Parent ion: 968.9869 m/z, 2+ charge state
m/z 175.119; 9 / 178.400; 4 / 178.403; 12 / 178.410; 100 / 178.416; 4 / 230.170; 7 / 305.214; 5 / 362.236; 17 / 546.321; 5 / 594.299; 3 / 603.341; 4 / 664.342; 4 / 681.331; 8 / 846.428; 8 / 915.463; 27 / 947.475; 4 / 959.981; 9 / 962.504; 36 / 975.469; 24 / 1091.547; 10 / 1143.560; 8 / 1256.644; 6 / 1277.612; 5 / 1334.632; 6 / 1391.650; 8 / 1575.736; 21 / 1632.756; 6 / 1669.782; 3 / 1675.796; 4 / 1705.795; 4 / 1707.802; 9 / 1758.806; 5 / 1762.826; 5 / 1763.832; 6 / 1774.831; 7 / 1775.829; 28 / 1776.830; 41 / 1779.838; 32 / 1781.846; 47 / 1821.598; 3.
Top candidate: (tmtpro)-GPSGGGEEPALSQYQR
Confidence: 0.99
PTMs: a TMTpro tag on the N-terminus | Monoisotopic mass: 1935.9611 Da | Share of listed intensity explained: 35% | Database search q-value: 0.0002 | Protein: Nuclear pore complex protein Nup88 (NUP88, Q99567) | Organism: Homo sapiens | Precursor neutral mass: 1935.959 Da | Residues whose order the peaks leave open: P2-S3, G6-E7, P9-A10, Q13-Q15
Annotation:
175.119,y1+
305.214,whole tag
362.236,b1+
546.321,b3+
594.299,y4+
603.341,b4+
681.331,y5+
846.428,b7+
947.475,a8+
959.981,p-H2O++
962.504,y8+
975.469,b8+
1091.547,y9+
1143.560,b10+
1256.644,b11+
1277.612,y11+
1334.632,y12+
1391.650,y13+
1575.736,y15+

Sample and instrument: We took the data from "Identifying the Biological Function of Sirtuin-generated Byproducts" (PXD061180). Organism(s): Homo sapiens. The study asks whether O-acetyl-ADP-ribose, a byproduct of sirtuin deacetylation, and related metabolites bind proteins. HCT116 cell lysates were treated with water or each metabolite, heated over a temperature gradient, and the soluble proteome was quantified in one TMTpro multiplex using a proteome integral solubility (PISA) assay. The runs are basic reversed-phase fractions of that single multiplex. Sample details: strain: HCT116; material: cell lysate; extract: soluble fraction after 48-58 °C heat gradient; multiplexed treatments: water control, O-acetyl-ADP-ribose, ADP-ribose, nicotinamide, NAD, AMP (1 mM each). Digested with trypsin. The spectra come from Orbitrap Fusion Lumos, and fragmentation was by HCD.